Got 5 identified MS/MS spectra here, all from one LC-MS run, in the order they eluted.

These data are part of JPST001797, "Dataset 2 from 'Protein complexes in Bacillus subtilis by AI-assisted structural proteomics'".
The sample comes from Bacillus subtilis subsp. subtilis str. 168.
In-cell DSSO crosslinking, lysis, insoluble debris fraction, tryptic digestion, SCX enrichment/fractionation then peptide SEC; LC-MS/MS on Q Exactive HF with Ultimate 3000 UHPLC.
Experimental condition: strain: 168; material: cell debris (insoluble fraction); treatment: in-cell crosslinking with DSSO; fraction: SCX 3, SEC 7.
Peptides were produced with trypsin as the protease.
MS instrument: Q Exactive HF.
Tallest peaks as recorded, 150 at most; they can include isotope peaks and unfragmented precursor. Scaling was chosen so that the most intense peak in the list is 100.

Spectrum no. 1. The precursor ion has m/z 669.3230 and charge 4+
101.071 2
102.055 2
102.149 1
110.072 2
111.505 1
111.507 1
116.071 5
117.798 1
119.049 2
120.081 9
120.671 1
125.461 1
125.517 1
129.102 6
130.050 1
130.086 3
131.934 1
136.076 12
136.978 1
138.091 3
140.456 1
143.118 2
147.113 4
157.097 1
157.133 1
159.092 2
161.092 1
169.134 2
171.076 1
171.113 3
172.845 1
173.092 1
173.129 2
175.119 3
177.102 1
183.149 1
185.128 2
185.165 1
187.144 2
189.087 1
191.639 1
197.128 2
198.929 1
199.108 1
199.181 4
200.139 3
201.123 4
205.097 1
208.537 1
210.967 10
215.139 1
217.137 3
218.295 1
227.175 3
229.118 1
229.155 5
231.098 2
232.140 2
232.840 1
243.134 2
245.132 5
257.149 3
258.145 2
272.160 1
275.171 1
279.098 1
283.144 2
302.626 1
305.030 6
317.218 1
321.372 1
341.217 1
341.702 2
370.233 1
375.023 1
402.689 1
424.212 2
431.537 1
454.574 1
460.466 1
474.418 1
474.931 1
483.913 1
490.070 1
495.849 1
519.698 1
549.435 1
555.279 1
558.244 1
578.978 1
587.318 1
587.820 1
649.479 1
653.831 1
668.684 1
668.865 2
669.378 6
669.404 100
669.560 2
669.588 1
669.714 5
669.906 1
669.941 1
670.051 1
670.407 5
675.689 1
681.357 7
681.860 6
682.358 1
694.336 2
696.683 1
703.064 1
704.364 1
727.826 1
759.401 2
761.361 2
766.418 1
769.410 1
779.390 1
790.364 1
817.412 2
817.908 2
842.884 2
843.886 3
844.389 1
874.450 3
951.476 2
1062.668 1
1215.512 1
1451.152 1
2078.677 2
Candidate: IMIYGDYDADGVTSTSVM(ox)LHTLQK
Certainty: 90%
PTMs: oxidation on M18 | Calculated mass: 2673.2666 Da | Bonds covered: 6 of 23 | Protein: Single-stranded-DNA-specific exonuclease RecJ (recJ, O32044) | Protein positions: 83-106 | Taxon: Bacillus subtilis
Marked peaks: 147.11 y1; 275.17 y2; 138.09 y2 2+; 587.32 y10 2+; 681.36 y12 2+; 454.57 y12 3+; 759.40 y14 2+; 245.13 b2; 129.10 y1-H2O; 130.09 y1-NH3; 258.15 y2-NH3; 217.14 a2; 101.07 immonium Q; 110.07 immonium H; 136.08 immonium Y; 587.82 y10 2+ isotope; 681.86 y12 2+ isotope; 682.36 y12 2+ 2nd isotope

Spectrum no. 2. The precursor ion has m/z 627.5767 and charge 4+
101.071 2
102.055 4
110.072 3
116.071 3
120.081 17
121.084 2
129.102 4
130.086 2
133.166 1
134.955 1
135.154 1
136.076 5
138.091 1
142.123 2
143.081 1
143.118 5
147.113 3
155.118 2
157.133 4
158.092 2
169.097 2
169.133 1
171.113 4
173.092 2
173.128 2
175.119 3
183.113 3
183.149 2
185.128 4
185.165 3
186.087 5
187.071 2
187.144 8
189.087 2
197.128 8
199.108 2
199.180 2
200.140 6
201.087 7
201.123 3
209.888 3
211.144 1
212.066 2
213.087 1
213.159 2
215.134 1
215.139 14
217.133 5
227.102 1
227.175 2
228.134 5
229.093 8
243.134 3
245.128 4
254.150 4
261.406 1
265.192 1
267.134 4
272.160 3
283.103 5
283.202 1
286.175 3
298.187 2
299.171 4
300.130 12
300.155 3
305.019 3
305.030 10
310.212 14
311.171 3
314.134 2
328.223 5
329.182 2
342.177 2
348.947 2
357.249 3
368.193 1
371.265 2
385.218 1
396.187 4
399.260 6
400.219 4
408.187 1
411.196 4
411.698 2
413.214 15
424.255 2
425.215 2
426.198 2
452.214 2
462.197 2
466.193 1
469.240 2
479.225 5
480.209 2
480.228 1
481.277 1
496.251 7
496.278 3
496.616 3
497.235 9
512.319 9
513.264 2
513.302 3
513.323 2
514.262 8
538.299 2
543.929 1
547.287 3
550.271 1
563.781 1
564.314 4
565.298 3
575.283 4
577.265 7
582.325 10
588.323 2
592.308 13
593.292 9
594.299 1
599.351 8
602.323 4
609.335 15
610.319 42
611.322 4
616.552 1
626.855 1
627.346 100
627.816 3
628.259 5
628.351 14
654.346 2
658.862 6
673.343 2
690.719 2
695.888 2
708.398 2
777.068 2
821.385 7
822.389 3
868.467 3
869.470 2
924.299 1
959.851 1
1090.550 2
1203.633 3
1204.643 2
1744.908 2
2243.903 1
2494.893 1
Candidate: VQAVHPITDELIVAEAPFPADM(ox)K
Certainty: 90%
PTMs: oxidation on M22 | Calculated mass: 2506.2778 Da | Bonds covered: 10 of 22 | Protein: Uncharacterized RNA pseudouridine synthase YhcT (yhcT, P54604) | Protein positions: 272-294 | Taxon: Bacillus subtilis
Marked peaks: 147.11 y1; 480.21 y4; 577.27 y5; 821.39 y7; 411.20 y7 2+; 228.13 b2; 299.17 b3; 1090.55 b10; 1203.63 b11; 602.32 b11 2+; 658.86 b12 2+; 708.40 b13 2+; 129.10 y1-H2O; 130.09 y1-NH3; 462.20 y4-H2O; 513.26 y5-CH4SO; 200.14 a2; 101.07 immonium Q; 102.06 immonium E; 110.07 immonium H; 120.08 immonium F; 121.08 immonium F isotope; 411.70 y7 2+ isotope; 822.39 y7 isotope; 1204.64 b11 isotope

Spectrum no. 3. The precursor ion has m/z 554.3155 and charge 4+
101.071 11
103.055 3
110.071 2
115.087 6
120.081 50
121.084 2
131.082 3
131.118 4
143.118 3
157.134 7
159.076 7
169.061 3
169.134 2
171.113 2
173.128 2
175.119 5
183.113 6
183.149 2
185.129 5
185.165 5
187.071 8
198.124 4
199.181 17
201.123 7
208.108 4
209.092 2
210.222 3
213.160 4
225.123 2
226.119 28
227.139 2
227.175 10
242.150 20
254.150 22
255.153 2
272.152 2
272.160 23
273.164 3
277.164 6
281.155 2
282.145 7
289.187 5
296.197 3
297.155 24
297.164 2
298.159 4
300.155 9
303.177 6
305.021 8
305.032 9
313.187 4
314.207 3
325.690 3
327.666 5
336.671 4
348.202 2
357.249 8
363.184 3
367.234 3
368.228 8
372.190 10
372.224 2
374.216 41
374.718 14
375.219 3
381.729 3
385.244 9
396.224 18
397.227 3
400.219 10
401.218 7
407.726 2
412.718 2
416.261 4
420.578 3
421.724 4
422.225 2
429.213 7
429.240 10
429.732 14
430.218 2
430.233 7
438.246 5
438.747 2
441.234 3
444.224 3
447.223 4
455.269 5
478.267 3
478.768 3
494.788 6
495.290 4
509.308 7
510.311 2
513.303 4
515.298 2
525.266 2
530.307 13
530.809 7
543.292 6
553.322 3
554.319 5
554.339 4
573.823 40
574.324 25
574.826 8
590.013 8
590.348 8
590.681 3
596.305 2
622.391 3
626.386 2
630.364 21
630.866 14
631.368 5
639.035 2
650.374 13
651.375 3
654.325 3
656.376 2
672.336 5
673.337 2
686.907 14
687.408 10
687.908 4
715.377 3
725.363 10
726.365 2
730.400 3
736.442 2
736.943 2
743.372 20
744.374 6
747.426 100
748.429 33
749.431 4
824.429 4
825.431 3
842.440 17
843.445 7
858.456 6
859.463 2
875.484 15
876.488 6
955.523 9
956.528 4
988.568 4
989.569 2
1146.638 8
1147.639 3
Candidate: EGIFPQAVIISAIQPPHIQR
Certainty: 99%
PTMs: none | Calculated mass: 2213.2321 Da | Bonds covered: 17 of 19 | Protein: Surfactin synthase thioesterase subunit (srfAD, Q08788) | Protein positions: 102-121 | Taxon: Bacillus subtilis
Marked peaks: 175.12 y1; 303.18 y2; 416.26 y3; 277.16 y4 2+; 650.37 y5; 325.69 y5 2+; 747.43 y6; 374.22 y6 2+; 875.48 y7; 438.25 y7 2+; 988.57 y8; 494.79 y8 2+; 530.31 y9 2+; 1146.64 y10; 573.82 y10 2+; 630.36 y11 2+; 420.58 y11 3+; 686.91 y12 2+; 736.44 y13 2+; 590.01 y16 3+; 639.04 y17 3+; 187.07 b2; 300.16 b3; 447.22 b4; 672.34 b6; 743.37 b7; 842.44 b8; 955.52 b9; 730.40 y6-NH3; 858.46 y7-NH3; 429.73 y7-NH3 2+; 169.06 b2-H2O; 282.15 b3-H2O; 429.21 b4-H2O; 654.33 b6-H2O; 725.36 b7-H2O; 824.43 b8-H2O; 159.08 a2; 272.16 a3; 715.38 a7; 554.32 parent 4+; 143.12 internal-GI-CO; 157.13 internal-AI-CO; 171.11 internal-GI; 173.13 internal-IS-CO; 183.11 internal-IS-H2O; 185.13 internal-AI; 185.17 internal-VI-CO; 198.12 internal-PQ-CO; 199.18 internal-II-CO; 201.12 internal-IS; 213.16 internal-VI; 226.12 internal-PQ; 227.18 internal-II; 242.15 internal-IQ; 296.20 internal-IIS-H2O; 297.16 internal-PQA; 313.19 internal-AIQ; 314.21 internal-IIS; 348.20 internal-PHI; 385.24 internal-IISA; 396.22 internal-PQAV; 400.22 internal-SAIQ; 444.22 internal-FPQA; 509.31 internal-PQAVI; 622.39 internal-PQAVII; 101.07 immonium Q; 110.07 immonium H; 120.08 immonium F; 121.08 immonium F isotope; 273.16 a3 isotope; 298.16 internal-PQA isotope; 374.72 y6 2+ isotope; 375.22 y6 2+ 2nd isotope; 397.23 internal-PQAV isotope; 430.22 b4-H2O isotope; 430.23 y7-NH3 2+ isotope; 438.75 y7 2+ isotope; 495.29 y8 2+ isotope; 510.31 internal-PQAVI isotope; 530.81 y9 2+ isotope; 574.32 y10 2+ isotope; 574.83 y10 2+ 2nd isotope; 590.35 y16 3+ isotope; 590.68 y16 3+ 2nd isotope; 630.87 y11 2+ isotope; 631.37 y11 2+ 2nd isotope; 651.38 y5 isotope; 673.34 b6 isotope; 687.41 y12 2+ isotope; 687.91 y12 2+ 2nd isotope; 726.37 b7-H2O isotope; 736.94 y13 2+ isotope; 744.37 b7 isotope; 748.43 y6 isotope; 749.43 y6 2nd isotope; 825.43 b8-H2O isotope; 843.45 b8 isotope; 859.46 y7-NH3 isotope; 876.49 y7 isotope; 956.53 b9 isotope; 989.57 y8 isotope; 1147.64 y10 isotope

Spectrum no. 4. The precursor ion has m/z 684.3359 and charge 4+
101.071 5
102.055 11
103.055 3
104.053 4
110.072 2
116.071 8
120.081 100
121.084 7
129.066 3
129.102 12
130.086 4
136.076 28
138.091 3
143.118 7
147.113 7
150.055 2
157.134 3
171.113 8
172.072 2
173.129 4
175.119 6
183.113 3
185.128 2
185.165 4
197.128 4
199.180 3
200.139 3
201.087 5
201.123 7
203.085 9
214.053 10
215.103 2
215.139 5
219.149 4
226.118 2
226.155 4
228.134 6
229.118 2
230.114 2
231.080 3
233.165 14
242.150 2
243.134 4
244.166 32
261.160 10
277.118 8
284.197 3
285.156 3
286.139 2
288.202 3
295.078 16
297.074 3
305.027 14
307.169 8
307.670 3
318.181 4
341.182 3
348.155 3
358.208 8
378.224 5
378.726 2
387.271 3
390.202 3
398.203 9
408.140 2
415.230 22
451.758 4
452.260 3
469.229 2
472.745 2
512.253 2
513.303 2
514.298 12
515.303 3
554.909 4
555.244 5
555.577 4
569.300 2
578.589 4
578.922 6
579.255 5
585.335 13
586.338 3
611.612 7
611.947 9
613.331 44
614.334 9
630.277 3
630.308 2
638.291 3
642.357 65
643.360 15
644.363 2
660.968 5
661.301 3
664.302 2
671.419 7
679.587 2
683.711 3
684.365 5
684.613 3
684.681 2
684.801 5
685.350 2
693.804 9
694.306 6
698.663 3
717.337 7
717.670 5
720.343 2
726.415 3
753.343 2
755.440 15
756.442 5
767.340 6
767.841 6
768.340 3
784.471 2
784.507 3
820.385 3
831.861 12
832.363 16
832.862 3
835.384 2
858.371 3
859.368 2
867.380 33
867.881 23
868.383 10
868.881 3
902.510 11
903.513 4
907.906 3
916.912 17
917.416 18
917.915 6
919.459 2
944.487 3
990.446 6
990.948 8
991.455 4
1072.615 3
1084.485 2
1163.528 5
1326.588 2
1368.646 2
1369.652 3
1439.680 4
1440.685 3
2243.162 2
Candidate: M(ox)M(ox)PEDGIHTLTQFEAVFLGAVGNPK
Certainty: 99%
PTMs: oxidation on M1 and oxidation on M2 | Calculated mass: 2733.3142 Da | Bonds covered: 14 of 24 | Protein: Probable tartrate dehydrogenase/decarboxylase (ycsA, P42958) | Protein positions: 58-82 | Taxon: Bacillus subtilis
Marked peaks: 147.11 y1; 244.17 y2; 358.21 y3; 415.23 y4; 514.30 y5; 585.34 y6; 642.36 y7; 755.44 y8; 378.22 y8 2+; 902.51 y9; 451.76 y9 2+; 1072.62 y11; 295.08 b2; 693.80 b12 2+; 767.34 b13 2+; 831.86 b14 2+; 867.38 b15 2+; 916.91 b16 2+; 990.45 b17 2+; 129.10 y1-H2O; 130.09 y1-NH3; 226.16 y2-H2O; 341.18 y3-NH3; 398.20 y4-NH3; 231.08 b2-CH4SO; 858.37 b15-H2O 2+; 907.91 b16-H2O 2+; 129.07 internal-GA; 143.12 internal-GI-CO; 171.11 internal-GI; 172.07 internal-GN; 197.13 internal-TL-H2O; 201.09 internal-EA; 215.14 internal-TL; 228.13 internal-GAV; 230.11 internal-TQ; 233.17 internal-FL-CO; 242.15 internal-LGA; 261.16 internal-FL; 277.12 internal-FE; 285.16 internal-GAVG; 286.14 internal-DGI; 318.18 internal-AVF; 348.16 internal-FEA; 101.07 immonium Q; 102.06 immonium E; 104.05 immonium M; 110.07 immonium H; 120.08 immonium F; 121.08 immonium F isotope; 378.73 y8 2+ isotope; 452.26 y9 2+ isotope; 515.30 y5 isotope; 586.34 y6 isotope; 643.36 y7 isotope; 644.36 y7 2nd isotope; 694.31 b12 2+ isotope; 756.44 y8 isotope; 767.84 b13 2+ isotope; 768.34 b13 2+ 2nd isotope; 832.36 b14 2+ isotope; 832.86 b14 2+ 2nd isotope; 867.88 b15 2+ isotope; 868.38 b15 2+ 2nd isotope; 868.88 b15 2+ 3rd isotope; 903.51 y9 isotope; 917.42 b16 2+ isotope; 917.92 b16 2+ 2nd isotope; 990.95 b17 2+ isotope; 991.46 b17 2+ 2nd isotope

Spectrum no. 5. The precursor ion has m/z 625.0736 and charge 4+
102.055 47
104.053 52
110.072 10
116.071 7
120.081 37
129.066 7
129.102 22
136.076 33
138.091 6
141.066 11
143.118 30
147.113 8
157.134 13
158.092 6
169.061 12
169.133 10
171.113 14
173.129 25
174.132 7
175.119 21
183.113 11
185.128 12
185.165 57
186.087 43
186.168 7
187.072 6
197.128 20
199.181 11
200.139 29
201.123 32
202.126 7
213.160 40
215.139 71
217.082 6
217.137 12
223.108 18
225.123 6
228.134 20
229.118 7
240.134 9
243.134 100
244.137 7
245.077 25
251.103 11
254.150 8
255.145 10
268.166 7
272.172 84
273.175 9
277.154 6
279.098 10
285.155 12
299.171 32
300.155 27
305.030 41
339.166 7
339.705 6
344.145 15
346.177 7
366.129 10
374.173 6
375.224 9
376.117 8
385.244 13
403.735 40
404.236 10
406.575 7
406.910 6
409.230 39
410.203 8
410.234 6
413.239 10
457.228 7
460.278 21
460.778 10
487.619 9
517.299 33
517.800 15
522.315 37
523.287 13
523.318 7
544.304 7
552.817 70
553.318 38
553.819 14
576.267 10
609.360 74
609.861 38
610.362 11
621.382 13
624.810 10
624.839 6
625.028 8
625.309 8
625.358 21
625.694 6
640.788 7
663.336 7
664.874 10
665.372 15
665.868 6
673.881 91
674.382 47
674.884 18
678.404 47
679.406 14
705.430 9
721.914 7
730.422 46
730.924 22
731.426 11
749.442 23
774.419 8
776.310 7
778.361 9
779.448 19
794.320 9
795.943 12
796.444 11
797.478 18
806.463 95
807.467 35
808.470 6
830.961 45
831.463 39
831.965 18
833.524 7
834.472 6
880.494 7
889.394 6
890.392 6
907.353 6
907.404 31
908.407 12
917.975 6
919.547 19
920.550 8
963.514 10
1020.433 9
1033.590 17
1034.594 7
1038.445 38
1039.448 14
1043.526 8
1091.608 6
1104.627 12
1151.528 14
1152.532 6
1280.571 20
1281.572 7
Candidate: LEGISYDEMLELANLGAGVLHPR
Certainty: 99%
PTMs: none | Calculated mass: 2496.2683 Da | Bonds covered: 20 of 22 | Protein: Aspartokinase 2 (lysC, P08495) | Protein positions: 192-214 | Taxon: Bacillus subtilis
Marked peaks: 175.12 y1; 272.17 y2; 409.23 y3; 522.32 y4; 621.38 y5; 678.40 y6; 339.71 y6 2+; 749.44 y7; 375.22 y7 2+; 806.46 y8; 403.74 y8 2+; 919.55 y9; 460.28 y9 2+; 1033.59 y10; 517.30 y10 2+; 1104.63 y11; 552.82 y11 2+; 609.36 y12 2+; 406.58 y12 3+; 673.88 y13 2+; 730.42 y14 2+; 795.94 y15 2+; 917.98 y17 2+; 243.13 b2; 300.16 b3; 413.24 b4; 663.34 b6; 778.36 b7; 907.40 b8; 1038.45 b9; 1151.53 b10; 1280.57 b11; 158.09 y1-NH3; 255.15 y2-NH3; 544.30 y11-NH3 2+; 664.87 y13-H2O 2+; 665.37 y13-NH3 2+; 721.91 y14-NH3 2+; 225.12 b2-H2O; 889.39 b8-H2O; 1020.43 b9-H2O; 215.14 a2; 385.24 a4; 129.07 internal-GA; 143.12 internal-GI-CO; 157.13 internal-LA-CO; 169.06 internal-EG-H2O; 171.11 internal-GI; 173.13 internal-IS-CO; 183.11 internal-IS-H2O; 185.13 internal-LA; 185.17 internal-VL-CO; 186.09 internal-AN; 187.07 internal-EG; 200.14 internal-NL-CO; 201.12 internal-IS; 213.16 internal-VL; 217.08 internal-DE-CO; 223.11 internal-SY-CO; 228.13 internal-NL; 245.08 internal-DE; 251.10 internal-SY; 279.10 internal-YD; 285.16 internal-NLG; 299.17 internal-LAN; 366.13 internal-SYD; 374.17 internal-EML; 376.12 internal-DEM; 102.06 immonium E; 104.05 immonium M; 110.07 immonium H; 136.08 immonium Y; 174.13 internal-IS-CO isotope; 186.17 internal-VL-CO isotope; 202.13 internal-IS isotope; 244.14 b2 isotope; 273.18 y2 isotope; 404.24 y8 2+ isotope; 406.91 y12 3+ isotope; 410.23 y3 isotope; 460.78 y9 2+ isotope; 517.80 y10 2+ isotope; 523.32 y4 isotope; 553.32 y11 2+ isotope; 553.82 y11 2+ 2nd isotope; 609.86 y12 2+ isotope; 610.36 y12 2+ 2nd isotope; 665.87 y13-NH3 2+ isotope; 674.38 y13 2+ isotope; 674.88 y13 2+ 2nd isotope; 679.41 y6 isotope; 730.92 y14 2+ isotope; 731.43 y14 2+ 2nd isotope; 796.44 y15 2+ isotope; 807.47 y8 isotope; 808.47 y8 2nd isotope; 890.39 b8-H2O isotope; 908.41 b8 isotope; 920.55 y9 isotope; 1034.59 y10 isotope; 1039.45 b9 isotope; 1152.53 b10 isotope; 1281.57 b11 isotope